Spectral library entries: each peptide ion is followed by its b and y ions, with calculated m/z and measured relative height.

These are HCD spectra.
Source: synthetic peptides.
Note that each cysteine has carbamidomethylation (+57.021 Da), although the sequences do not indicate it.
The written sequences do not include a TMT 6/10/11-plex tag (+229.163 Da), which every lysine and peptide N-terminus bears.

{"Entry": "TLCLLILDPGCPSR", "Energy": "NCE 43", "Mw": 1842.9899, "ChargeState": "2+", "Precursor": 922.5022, "peaks": [[175.119, 150, "y1"], [331.218, 340, "b1"], [359.204, 120, "y3"], [444.302, 170, "b2"], [519.234, 20, "y4"], [576.256, 10, "y5"], [604.333, 290, "b3"], [673.309, 999, "y6"], [717.417, 180, "b4"], [830.501, 120, "b5"], [943.585, 30, "b6"], [1171.696, 20, "b8"]]}

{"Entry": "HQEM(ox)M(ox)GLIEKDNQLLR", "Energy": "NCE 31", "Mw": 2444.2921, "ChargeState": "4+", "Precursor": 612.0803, "peaks": [[175.119, 148, "y1"], [248.147, 130, "b2 2+"], [288.203, 19, "y2"], [312.669, 370, "b3 2+"], [367.229, 314, "b1"], [386.186, 537, "b4 2+"], [401.287, 37, "y3"], [453.272, 37, "y9 3+"], [459.704, 222, "b5 2+"], [488.215, 370, "b6 2+"], [495.288, 166, "b2"], [529.346, 37, "y4"], [544.757, 92, "b7 2+"], [558.340, 222, "y7 2+"], [558.985, 19, "y12 3+"], [607.997, 19, "y13 3+"], [622.862, 481, "y8 2+"], [624.330, 259, "b3"], [643.389, 148, "y5"], [679.404, 999, "y9 2+"], [682.345, 19, "b13 3+"], [735.946, 314, "y10 2+"], [758.416, 74, "y6"], [764.456, 962, "y11 2+"], [771.366, 74, "b4"], [837.974, 333, "y12 2+"], [911.492, 74, "y13 2+"]]}

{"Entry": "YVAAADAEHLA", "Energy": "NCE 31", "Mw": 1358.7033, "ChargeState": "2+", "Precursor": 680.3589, "peaks": [[203.139, 30, "y2"], [340.198, 190, "y3"], [393.234, 50, "b1"], [469.241, 20, "y4"], [492.302, 50, "b2"], [540.278, 40, "y5"], [563.339, 50, "b3"], [579.293, 999, "b9 2+"], [634.376, 70, "b4"], [635.835, 230, "b10 2+"], [705.413, 50, "b5"], [820.440, 160, "b6"], [891.477, 90, "b7"], [1020.520, 470, "b8"]]}

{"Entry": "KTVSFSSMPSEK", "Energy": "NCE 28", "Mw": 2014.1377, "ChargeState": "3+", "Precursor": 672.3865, "peaks": [[294.218, 20, "b1 2+"], [344.742, 30, "b2 2+"], [345.205, 400, "y4 2+"], [376.276, 120, "y1"], [394.276, 120, "b3 2+"], [410.725, 40, "y5 2+"], [437.792, 100, "b4 2+"], [505.318, 50, "y2"], [511.326, 160, "b5 2+"], [554.842, 280, "b6 2+"], [592.350, 150, "y3"], [598.358, 799, "b7 2+"], [663.878, 889, "b8 2+"], [689.403, 999, "y4"], [755.921, 20, "b10 2+"], [787.544, 20, "b3"], [820.444, 130, "y5"], [907.476, 60, "y6"], [994.508, 40, "y7"], [1021.645, 30, "b5"], [1195.709, 30, "b7"], [1228.608, 20, "y9"], [1326.749, 50, "b8"]]}

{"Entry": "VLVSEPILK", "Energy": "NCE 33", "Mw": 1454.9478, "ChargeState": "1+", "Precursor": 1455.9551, "peaks": [[329.239, 150, "b1"], [376.276, 310, "y1"], [442.323, 240, "b2"], [489.360, 230, "y2"], [541.391, 290, "b3"], [602.444, 20, "y3"], [628.423, 190, "b4"], [699.497, 999, "y4"], [757.466, 490, "b5"], [828.539, 120, "y5"], [854.518, 120, "b6"], [915.571, 220, "y6"], [967.603, 240, "b7"], [1014.640, 80, "y7"], [1080.687, 170, "b8"], [1127.724, 110, "y8"]]}